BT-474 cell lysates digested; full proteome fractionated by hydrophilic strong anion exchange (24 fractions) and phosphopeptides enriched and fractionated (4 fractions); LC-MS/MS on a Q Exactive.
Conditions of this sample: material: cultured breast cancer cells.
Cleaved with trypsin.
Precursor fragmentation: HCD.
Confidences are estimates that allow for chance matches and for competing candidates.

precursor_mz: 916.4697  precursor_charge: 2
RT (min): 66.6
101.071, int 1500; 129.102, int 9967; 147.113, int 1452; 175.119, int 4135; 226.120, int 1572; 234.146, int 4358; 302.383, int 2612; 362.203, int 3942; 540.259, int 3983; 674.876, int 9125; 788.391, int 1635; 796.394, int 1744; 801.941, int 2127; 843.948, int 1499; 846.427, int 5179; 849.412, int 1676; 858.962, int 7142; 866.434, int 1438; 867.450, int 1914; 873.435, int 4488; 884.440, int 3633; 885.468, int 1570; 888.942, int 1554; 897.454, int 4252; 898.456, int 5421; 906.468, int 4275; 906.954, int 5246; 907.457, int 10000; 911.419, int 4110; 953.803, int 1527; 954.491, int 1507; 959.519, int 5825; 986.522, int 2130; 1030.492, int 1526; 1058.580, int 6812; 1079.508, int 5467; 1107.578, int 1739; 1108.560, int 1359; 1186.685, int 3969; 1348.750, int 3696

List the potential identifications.
DNSESLKVLNEQLQSK, probability 0.99

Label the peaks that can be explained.
ion	m/z
y1	147.113
y2	234.146
y3	362.203
y7	846.427
y8	959.519
y9	1058.580
y10	1186.685
y14(2+)	801.941
y15(2+)	858.962
b8	873.435
b9	986.522
y1-H2O	129.102
immonium Q	101.071